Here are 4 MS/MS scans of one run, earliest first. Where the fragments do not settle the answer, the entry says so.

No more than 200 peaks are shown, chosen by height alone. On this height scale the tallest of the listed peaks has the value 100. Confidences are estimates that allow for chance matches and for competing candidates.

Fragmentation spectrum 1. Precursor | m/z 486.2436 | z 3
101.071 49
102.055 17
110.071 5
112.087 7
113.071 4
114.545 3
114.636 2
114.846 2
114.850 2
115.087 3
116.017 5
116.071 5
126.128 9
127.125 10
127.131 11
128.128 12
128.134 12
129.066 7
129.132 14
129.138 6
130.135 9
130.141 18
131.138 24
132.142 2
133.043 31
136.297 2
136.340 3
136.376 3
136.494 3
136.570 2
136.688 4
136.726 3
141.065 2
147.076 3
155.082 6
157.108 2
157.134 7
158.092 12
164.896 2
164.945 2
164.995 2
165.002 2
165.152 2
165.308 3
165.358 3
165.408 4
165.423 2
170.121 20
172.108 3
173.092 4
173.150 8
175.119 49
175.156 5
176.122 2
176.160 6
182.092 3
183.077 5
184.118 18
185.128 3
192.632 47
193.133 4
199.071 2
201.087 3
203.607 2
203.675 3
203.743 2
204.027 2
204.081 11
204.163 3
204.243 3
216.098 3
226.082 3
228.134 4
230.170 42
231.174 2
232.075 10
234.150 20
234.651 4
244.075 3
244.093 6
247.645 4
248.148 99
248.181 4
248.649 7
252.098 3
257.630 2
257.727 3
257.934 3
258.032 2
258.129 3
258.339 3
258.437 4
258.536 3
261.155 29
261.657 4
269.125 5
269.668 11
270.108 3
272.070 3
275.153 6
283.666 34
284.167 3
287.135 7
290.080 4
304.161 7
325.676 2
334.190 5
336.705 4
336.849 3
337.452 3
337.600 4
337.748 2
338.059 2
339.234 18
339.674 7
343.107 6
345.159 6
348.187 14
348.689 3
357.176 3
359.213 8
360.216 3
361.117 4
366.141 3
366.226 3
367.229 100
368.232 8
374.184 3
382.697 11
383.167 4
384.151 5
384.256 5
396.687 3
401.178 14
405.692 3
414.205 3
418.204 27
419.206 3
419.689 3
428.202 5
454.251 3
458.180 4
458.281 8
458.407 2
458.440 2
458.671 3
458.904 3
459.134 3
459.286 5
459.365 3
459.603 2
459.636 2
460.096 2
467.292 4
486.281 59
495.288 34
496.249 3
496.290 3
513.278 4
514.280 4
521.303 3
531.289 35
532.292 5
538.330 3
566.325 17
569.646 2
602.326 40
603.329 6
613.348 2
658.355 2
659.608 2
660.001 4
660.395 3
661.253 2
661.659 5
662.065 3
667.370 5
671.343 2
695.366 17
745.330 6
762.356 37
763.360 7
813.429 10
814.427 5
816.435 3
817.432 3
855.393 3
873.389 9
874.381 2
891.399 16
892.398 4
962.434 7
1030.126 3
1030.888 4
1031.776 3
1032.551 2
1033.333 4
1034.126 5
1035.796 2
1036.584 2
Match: (tmt)-HQAEC(cam)ALNER
Certainty: firm
Fragment matches:
- 101.071: imm. Q
- 102.055: imm. E
- 110.071: imm. H
- 112.087: imm. R-NH3
- 126.128: reporter
- 127.125: reporter
- 127.131: reporter
- 128.128: reporter
- 128.134: reporter
- 129.132: reporter
- 129.138: reporter
- 130.135: reporter
- 130.141: reporter
- 131.138: reporter
- 132.142: reporter 13C
- 133.043: imm. C(cam)
- 157.108: y1-H2O+
- 157.134: int AL-CO
- 158.092: y1-NH3+
- 173.092: int AE-CO
- 175.119: y1+
- 176.122: y1+ 13C
- 183.077: int AE-H2O
- 184.118: b1++
- 185.128: int AL
- 201.087: int AE
- 204.081: int C(cam)A-CO
- 216.098: int NE-CO
- 226.082: int NE-H2O
- 228.134: int LN
- 230.170: intact tag
- 231.174: intact tag 13C
- 232.075: int C(cam)A
- 244.093: int NE
- 248.148: b2++
- 248.649: b2++ 13C
- 272.070: int EC(cam)-H2O
- 275.153: b3-NH3++
- 283.666: b3++
- 284.167: b3++ 13C
- 287.135: y2-NH3+
- 290.080: int EC(cam)
- 304.161: y2+
- 339.234: a1+
- 339.674: b4-NH3++
- 343.107: int AEC(cam)-H2O
- 345.159: int C(cam)AL
- 348.187: b4++
- 348.689: b4++ 13C
- 357.176: int LNE
- 361.117: int AEC(cam)
- 367.229: b1+
- 368.232: b1+ 13C
- 401.178: y3-NH3+
- 418.204: y3+
- 419.206: y3+ 13C
- 419.689: b5-NH3++
- 428.202: b5++
- 467.292: a2+
- 495.288: b2+
- 496.290: b2+ 13C
- 513.278: y4-H2O+
- 531.289: y4+
- 532.292: y4+ 13C
- 538.330: a3+
- 566.325: b3+
- 602.326: y5+
- 603.329: y5+ 13C
- 667.370: a4+
- 695.366: b4+
- 745.330: y6-NH3+
- 762.356: y6+
- 763.360: y6+ 13C
- 855.393: b5+
- 873.389: y7-H2O+
- 891.399: y7+
- 892.398: y7+ 13C
- 962.434: y8+

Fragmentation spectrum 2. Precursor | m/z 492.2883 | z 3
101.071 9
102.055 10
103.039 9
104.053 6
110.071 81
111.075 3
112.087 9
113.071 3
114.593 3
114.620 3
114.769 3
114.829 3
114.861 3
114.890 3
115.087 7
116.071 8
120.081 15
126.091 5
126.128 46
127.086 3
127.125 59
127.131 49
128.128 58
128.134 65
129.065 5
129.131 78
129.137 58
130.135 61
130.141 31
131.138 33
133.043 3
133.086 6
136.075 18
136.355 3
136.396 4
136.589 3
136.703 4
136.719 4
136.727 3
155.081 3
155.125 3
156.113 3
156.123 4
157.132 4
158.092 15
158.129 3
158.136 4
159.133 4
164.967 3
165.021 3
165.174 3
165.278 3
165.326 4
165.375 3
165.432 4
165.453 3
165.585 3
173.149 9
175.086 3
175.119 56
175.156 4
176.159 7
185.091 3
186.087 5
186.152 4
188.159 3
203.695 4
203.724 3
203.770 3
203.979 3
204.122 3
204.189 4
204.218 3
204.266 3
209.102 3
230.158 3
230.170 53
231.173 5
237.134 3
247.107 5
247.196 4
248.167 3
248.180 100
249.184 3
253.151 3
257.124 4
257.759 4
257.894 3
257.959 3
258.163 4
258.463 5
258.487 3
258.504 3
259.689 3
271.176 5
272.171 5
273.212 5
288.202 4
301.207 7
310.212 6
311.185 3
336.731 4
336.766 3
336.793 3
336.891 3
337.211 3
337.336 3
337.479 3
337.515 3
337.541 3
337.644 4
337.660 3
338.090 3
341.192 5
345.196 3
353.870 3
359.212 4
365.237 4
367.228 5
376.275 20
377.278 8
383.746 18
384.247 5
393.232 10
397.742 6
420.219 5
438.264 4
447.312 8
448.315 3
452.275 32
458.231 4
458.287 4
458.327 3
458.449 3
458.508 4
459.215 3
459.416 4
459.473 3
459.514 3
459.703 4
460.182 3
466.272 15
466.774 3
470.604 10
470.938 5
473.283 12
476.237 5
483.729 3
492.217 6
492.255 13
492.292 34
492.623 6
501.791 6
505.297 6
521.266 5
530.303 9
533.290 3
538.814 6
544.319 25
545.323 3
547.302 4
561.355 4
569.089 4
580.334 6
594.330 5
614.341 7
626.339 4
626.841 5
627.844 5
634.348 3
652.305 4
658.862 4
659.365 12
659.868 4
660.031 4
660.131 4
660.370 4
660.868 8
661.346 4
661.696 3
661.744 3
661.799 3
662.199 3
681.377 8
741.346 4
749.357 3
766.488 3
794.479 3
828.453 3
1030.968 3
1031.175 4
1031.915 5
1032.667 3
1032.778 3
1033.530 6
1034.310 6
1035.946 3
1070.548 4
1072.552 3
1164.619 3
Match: no reliable match

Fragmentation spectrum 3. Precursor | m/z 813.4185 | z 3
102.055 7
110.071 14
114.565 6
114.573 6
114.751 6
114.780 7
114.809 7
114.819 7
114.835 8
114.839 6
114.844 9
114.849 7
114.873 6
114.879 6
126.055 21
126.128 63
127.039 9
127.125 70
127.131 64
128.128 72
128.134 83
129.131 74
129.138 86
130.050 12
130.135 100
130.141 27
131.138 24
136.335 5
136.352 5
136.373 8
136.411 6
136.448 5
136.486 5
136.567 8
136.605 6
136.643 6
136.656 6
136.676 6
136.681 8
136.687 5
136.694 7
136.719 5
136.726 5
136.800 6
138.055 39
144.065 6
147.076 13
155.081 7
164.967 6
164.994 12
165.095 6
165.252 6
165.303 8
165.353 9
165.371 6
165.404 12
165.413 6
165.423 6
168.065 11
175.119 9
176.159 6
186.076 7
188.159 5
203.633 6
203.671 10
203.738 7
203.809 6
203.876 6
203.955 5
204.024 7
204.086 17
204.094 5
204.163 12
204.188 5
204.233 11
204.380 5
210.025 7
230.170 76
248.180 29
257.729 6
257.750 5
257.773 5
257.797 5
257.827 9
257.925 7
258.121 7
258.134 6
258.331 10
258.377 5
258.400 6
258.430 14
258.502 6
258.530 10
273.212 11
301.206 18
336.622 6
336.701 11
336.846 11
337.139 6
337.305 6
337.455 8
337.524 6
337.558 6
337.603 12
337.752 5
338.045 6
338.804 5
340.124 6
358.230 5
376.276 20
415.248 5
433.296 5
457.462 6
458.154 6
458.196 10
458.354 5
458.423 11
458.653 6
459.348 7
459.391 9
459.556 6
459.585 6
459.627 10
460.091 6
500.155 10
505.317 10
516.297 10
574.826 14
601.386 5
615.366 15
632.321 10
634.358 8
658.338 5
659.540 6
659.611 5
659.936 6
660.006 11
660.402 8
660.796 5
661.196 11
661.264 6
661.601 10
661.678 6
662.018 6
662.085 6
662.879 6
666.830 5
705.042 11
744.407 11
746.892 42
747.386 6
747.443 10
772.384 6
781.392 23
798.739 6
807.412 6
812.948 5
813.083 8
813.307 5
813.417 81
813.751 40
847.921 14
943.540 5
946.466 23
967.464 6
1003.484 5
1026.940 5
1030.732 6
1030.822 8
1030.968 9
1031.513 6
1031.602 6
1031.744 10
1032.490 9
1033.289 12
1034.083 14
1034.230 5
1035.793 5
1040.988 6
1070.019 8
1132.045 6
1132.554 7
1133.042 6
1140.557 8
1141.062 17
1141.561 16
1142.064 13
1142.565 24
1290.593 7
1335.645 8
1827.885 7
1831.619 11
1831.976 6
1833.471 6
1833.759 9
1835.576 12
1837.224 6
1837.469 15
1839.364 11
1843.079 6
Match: (tmt)-AGGTVESDGSAESTGRLEEK(tmt)
Certainty: firm
Fragment matches:
- 102.055: imm. E
- 126.128: reporter
- 127.125: reporter
- 127.131: reporter
- 128.128: reporter
- 128.134: reporter
- 129.131: reporter
- 129.138: reporter
- 130.135: reporter
- 130.141: reporter
- 131.138: reporter
- 230.170: intact tag
- 273.212: a1+
- 301.206: b1+
- 358.230: b2+
- 376.276: y1+
- 415.248: b3+
- 505.317: y2+
- 516.297: b4+
- 574.826: y8++
- 615.366: b5+
- 634.358: y3+
- 744.407: b6+
- 746.892: y12++
- 747.443: y4+
- 807.412: precursor-H2O+++
- 813.417: precursor+++
- 813.751: precursor+++ 13C
- 847.921: y14++
- 943.540: y6-NH3+
- 946.466: b8+
- 967.464: b18++
- 1003.484: b9+
- 1032.490: y18-NH3++
- 1290.593: b12+

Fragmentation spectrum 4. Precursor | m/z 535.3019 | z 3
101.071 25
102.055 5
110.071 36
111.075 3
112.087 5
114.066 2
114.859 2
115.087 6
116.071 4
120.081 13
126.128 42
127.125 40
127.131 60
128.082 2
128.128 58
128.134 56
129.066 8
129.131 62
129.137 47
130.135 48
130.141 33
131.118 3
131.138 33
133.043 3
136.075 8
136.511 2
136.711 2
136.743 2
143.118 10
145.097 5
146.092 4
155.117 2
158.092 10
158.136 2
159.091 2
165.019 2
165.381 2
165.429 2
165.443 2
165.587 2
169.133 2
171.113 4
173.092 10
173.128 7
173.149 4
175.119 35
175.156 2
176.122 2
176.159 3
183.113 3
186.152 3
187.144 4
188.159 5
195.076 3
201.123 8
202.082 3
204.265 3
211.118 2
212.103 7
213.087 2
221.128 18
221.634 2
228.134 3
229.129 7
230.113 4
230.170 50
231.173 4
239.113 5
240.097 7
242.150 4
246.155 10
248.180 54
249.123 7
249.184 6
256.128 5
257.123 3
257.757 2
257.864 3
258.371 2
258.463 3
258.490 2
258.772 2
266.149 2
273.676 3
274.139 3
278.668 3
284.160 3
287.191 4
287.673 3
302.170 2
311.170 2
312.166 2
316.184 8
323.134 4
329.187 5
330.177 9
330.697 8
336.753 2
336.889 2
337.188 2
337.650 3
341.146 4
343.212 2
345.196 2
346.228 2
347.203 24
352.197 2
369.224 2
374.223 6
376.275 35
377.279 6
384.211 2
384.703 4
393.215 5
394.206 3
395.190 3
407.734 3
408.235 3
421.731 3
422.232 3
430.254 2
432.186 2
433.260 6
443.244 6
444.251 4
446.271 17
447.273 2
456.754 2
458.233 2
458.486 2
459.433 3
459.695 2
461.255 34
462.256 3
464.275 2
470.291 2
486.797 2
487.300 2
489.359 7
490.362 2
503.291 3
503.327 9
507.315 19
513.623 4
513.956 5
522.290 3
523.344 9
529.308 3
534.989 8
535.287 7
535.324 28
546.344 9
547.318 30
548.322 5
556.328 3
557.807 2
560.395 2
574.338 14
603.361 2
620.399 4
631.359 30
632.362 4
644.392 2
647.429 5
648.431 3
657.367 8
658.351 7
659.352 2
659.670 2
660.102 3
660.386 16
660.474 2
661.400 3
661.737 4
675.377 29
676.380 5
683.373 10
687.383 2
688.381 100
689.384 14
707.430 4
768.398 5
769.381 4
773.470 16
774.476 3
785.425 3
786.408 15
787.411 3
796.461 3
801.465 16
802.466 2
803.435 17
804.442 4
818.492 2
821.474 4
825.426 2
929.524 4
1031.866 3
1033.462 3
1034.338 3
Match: (tmt)-GSSLGGLQQTVTAR
Certainty: firm
Fragment matches:
- 101.071: imm. Q
- 112.087: imm. R-NH3
- 126.128: reporter
- 127.125: reporter
- 127.131: reporter
- 128.128: reporter
- 128.134: reporter
- 129.131: reporter
- 129.137: reporter
- 130.135: reporter
- 130.141: reporter
- 131.138: reporter
- 143.118: int LG-CO
- 145.097: int TA-CO
- 158.092: y1-NH3+
- 171.113: int LG
- 173.092: int TA
- 173.128: int SL-CO
- 175.119: y1+
- 176.122: y1+ 13C
- 183.113: int SL-H2O
- 201.123: int SL
- 212.103: int QT-H2O
- 228.134: int LGG
- 229.129: y2-NH3+
- 230.113: int QT
- 230.170: intact tag
- 231.173: intact tag 13C
- 242.150: int LQ
- 246.155: y2+
- 257.123: int QQ
- 284.160: int TVT-H2O
- 287.191: b1+
- 302.170: int TVT
- 330.177: y3-NH3+
- 346.228: a2+
- 347.203: y3+
- 374.223: b2+
- 393.215: y7-H2O++
- 433.260: a3+
- 443.244: b3-H2O+
- 444.251: b3-H2O+ 13C
- 446.271: y4+
- 447.273: y4+ 13C
- 461.255: b3+
- 462.256: b3+ 13C
- 546.344: a4+
- 547.318: y5+
- 548.322: y5+ 13C
- 556.328: b4-H2O+
- 574.338: b4+
- 603.361: a5+
- 631.359: b5+
- 632.362: b5+ 13C
- 657.367: y6-H2O+
- 658.351: y6-NH3+
- 659.352: y6-NH3+ 13C
- 660.386: a6+
- 675.377: y6+
- 676.380: y6+ 13C
- 688.381: b6+
- 689.384: b6+ 13C
- 773.470: a7+
- 774.476: a7+ 13C
- 785.425: y7-H2O+
- 786.408: y7-NH3+
- 787.411: y7-NH3+ 13C
- 801.465: b7+
- 802.466: b7+ 13C
- 803.435: y7+
- 804.442: y7+ 13C
- 929.524: b8+

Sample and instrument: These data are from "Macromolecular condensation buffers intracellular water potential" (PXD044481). organism=Mus musculus. Primary mouse lung fibroblasts were adapted for two weeks to different temperatures and medium osmolarities to study proteome and phosphoproteome adaptation to changes in water potential. Ten samples (five conditions in duplicate) were TMT-labelled, pooled and fractionated. Sample conditions: material: primary lung fibroblasts; tmt channels: control, hypoosmotic, hyperosmotic, low temperature, high temperature (duplicates) mixed in one run. Proteins were digested with trypsin. The spectra come from Q Exactive, and fragmentation was by HCD.